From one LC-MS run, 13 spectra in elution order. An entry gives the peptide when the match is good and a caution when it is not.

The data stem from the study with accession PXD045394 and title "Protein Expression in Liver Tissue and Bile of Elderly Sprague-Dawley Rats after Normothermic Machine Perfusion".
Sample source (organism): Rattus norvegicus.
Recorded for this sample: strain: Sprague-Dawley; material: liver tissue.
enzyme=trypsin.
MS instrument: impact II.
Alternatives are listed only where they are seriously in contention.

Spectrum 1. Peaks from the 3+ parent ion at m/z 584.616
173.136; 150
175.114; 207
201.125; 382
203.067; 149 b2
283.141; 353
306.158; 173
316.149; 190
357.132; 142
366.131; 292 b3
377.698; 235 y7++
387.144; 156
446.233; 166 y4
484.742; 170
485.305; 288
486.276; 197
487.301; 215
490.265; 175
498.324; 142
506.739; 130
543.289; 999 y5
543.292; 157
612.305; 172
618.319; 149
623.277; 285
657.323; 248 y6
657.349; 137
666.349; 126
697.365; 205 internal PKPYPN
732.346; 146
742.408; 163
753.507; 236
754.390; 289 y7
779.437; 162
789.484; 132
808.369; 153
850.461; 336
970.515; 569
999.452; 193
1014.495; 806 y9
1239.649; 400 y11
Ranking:
1. SDYFPKPYPNPEAAR (confidence 0.99)
Modifications: none | Molecular formula: C81H114N20O24 | Calculated monoisotopic mass: 1750.8315 Da | Intensity explained: 38% | Species: Rattus norvegicus

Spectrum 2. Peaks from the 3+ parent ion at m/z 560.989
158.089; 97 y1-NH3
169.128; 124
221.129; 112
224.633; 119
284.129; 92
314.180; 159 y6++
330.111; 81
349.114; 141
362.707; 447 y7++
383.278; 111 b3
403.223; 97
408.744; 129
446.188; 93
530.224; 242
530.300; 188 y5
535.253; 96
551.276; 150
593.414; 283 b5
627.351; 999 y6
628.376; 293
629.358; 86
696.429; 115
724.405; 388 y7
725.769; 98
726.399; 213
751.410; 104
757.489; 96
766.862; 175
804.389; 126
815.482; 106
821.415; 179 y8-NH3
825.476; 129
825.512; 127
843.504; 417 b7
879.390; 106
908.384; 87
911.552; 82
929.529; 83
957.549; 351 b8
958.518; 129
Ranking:
1. LIRPLYSNPPLNGAR (confidence 0.90)
Modifications: none | Molecular formula: C76H125N23O20 | Calculated monoisotopic mass: 1679.9471 Da | Intensity explained: 50% | Species: Rattus norvegicus

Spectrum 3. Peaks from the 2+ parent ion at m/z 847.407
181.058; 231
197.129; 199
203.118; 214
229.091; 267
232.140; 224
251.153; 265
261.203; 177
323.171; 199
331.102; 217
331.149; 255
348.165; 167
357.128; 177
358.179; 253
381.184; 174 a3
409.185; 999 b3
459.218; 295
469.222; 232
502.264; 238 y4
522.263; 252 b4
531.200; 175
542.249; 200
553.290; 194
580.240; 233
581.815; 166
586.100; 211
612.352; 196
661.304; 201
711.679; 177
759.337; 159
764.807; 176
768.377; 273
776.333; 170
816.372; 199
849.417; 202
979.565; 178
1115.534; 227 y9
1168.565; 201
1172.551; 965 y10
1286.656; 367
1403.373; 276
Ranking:
1. (+43.01)-DLHLGEQDLQPETR (confidence 0.30)
2. other (confidence 0.70)

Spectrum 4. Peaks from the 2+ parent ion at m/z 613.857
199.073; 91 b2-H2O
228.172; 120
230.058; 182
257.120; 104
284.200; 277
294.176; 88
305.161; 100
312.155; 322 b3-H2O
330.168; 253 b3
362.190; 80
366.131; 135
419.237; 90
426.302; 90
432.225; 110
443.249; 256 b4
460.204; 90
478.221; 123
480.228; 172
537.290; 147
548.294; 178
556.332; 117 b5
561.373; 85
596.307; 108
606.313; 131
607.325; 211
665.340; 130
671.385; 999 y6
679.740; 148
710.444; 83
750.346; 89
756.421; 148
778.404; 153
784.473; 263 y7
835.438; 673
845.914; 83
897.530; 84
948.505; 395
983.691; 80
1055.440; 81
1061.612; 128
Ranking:
1. DTLLLPTANIR (confidence 0.70)
2. other (confidence 0.30)

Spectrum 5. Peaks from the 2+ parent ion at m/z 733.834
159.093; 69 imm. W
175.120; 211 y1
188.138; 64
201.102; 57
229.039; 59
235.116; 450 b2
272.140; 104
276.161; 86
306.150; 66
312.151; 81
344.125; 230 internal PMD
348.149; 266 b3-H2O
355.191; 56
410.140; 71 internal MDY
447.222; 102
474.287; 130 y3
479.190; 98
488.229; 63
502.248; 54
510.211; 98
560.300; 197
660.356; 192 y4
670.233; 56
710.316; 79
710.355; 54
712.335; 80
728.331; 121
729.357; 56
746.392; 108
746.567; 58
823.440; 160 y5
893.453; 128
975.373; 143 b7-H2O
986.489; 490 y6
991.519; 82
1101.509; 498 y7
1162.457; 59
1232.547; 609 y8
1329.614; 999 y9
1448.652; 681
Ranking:
1. HPMDYYWWLR (confidence 0.99)
Modifications: none | Molecular formula: C72H91N17O15S | Calculated monoisotopic mass: 1465.6601 Da | Intensity explained: 62% | Species: Rattus norvegicus

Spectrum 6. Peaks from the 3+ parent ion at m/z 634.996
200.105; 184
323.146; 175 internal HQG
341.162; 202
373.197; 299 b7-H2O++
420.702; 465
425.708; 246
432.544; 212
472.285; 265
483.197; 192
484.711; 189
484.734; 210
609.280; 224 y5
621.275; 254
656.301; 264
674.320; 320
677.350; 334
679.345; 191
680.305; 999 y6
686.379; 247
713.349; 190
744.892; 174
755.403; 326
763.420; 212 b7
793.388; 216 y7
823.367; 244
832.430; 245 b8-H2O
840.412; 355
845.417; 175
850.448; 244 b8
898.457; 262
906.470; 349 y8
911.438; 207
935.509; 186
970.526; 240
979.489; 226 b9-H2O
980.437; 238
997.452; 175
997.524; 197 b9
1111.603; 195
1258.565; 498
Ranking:
1. LVEHQGVSFLLAEMAMK (confidence 0.90)
Modifications: none | Molecular formula: C85H139N21O24S2 | Calculated monoisotopic mass: 1901.9743 Da | Intensity explained: 32% | Species: Rattus norvegicus

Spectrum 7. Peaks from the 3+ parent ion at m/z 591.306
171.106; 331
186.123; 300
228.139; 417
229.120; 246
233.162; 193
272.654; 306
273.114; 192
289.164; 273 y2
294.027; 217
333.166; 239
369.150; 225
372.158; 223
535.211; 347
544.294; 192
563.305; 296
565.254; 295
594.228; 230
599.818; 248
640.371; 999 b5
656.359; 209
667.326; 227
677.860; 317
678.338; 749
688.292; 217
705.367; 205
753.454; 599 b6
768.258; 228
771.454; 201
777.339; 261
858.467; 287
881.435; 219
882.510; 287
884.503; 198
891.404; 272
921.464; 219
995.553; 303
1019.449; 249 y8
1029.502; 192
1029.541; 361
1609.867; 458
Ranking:
1. (+43.01)-IRVDILENQLMDNR (confidence 0.25)
2. other (confidence 0.75)

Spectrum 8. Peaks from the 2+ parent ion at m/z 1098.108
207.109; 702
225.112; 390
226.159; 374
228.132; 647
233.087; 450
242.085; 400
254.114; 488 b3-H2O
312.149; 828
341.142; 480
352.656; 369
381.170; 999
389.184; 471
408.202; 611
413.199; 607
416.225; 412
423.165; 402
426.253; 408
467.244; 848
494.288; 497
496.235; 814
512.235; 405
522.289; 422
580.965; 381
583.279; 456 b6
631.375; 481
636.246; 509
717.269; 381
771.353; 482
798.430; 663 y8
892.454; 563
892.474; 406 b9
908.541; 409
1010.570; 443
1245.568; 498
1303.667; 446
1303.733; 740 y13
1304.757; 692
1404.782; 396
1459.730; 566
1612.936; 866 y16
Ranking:
1. SPSPVDPIVPVVPIGPPPAGFR (confidence 0.55)
2. other (confidence 0.45)

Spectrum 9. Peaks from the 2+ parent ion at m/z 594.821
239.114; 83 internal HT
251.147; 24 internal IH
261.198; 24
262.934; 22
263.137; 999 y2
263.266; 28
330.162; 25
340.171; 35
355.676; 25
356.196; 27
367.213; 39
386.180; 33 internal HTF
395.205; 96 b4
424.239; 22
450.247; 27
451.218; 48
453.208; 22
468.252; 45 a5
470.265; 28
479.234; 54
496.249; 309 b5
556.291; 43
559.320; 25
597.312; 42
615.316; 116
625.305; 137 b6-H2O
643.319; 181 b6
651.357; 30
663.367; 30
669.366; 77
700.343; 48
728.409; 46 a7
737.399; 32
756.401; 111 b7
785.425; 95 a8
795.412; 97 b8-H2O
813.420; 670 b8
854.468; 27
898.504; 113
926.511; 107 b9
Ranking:
1. SGIHTFLGIPF (confidence 0.99)
Modifications: none | Molecular formula: C58H85N13O14 | Calculated monoisotopic mass: 1187.6339 Da | Intensity explained: 75%

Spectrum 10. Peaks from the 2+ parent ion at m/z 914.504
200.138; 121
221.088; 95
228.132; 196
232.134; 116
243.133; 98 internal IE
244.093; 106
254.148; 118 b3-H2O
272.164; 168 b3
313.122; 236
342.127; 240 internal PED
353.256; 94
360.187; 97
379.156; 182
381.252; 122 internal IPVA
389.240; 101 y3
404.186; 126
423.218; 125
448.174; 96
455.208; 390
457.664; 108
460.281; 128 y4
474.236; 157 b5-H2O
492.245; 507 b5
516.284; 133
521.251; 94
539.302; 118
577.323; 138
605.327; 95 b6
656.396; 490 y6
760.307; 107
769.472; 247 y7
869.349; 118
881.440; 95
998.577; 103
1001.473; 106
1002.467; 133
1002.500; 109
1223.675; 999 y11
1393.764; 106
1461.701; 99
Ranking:
1. ASIYGIPEDIIPVAIEK (confidence 0.45)
2. ASLYGIPEDIIPVAIEK (confidence 0.45)
The I/L forms fit the peaks equally well.

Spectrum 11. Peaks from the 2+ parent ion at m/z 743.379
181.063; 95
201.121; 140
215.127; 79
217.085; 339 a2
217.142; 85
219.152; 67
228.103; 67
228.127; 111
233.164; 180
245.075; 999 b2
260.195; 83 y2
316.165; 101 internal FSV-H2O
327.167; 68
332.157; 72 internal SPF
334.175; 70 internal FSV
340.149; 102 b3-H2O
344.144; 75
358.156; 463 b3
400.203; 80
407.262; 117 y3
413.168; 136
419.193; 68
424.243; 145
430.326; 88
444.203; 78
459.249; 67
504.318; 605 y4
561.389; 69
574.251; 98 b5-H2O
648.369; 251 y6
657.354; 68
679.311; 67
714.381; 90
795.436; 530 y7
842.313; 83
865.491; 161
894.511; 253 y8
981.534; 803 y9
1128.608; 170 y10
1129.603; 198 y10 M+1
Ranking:
1. DELFSVFGSPFLK (confidence 0.80)
2. DEIFSVFGSPFLK (confidence 0.20)
The I/L forms fit the peaks equally well.

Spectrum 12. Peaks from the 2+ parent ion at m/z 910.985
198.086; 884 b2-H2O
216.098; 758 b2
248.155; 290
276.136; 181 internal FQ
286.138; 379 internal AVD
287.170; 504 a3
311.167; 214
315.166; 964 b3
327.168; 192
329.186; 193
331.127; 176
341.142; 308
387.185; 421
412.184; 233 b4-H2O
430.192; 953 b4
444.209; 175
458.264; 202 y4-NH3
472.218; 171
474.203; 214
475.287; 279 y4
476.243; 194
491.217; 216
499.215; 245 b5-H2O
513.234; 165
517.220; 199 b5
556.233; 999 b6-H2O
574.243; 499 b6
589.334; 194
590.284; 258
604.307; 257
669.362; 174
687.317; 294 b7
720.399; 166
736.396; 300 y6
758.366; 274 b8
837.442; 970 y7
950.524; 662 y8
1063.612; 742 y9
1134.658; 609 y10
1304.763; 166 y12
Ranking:
1. (+43.01)-TAVDSGIALLTNFQVTK (confidence 0.90)
Modifications: carbamylation on the N-terminus | Molecular formula: C80H133N21O27 | Calculated monoisotopic mass: 1819.9680 Da | Intensity explained: 74% | Species: Rattus norvegicus

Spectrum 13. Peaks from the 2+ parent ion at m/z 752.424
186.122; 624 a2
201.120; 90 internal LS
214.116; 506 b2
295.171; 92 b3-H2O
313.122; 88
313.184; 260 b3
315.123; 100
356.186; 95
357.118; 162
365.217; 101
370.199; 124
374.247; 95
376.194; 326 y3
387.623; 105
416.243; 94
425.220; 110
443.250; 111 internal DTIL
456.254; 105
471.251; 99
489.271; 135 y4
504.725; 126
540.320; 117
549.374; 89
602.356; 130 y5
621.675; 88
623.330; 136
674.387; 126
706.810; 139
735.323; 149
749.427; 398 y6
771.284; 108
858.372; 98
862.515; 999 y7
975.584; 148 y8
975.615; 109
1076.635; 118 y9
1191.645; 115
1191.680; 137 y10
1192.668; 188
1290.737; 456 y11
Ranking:
1. NVVDTILFLLSNR (confidence 0.99)
Modifications: none | Molecular formula: C68H114N18O20 | Calculated monoisotopic mass: 1502.8457 Da | Intensity explained: 61% | Species: Rattus norvegicus